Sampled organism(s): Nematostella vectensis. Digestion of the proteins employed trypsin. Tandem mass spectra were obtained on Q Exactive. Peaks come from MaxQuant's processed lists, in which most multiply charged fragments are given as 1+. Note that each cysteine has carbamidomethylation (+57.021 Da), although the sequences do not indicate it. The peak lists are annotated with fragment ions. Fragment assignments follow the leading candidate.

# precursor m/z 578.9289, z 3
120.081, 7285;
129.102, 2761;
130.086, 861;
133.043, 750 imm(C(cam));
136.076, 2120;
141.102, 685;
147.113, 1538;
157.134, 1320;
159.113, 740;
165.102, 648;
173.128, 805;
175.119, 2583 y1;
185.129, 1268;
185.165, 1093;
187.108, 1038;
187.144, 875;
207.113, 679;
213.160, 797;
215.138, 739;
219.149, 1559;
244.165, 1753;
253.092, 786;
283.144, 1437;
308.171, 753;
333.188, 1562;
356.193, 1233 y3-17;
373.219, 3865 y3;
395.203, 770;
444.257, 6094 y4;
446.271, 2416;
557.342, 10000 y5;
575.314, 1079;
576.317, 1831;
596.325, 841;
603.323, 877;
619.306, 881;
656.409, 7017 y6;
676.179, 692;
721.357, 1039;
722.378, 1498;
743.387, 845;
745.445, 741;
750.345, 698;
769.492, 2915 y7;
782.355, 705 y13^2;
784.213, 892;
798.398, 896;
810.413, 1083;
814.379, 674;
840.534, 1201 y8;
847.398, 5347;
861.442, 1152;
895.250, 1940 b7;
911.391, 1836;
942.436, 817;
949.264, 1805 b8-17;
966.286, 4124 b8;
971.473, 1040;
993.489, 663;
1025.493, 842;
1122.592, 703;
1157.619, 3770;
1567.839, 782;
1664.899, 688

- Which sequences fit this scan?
  NGCDCCQALVLAPTR, almost certain

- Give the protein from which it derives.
  RNA helicase (NEMVEDRAFT_v1g236625, A7RTJ5), residues 103 to 117.

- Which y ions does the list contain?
  y1, y3, y4, y5, y6, y7, y8 and y13.

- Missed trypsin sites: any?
  Missed sites: 0.

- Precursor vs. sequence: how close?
  The expected m/z is 578.9289, making the error +0.1 ppm.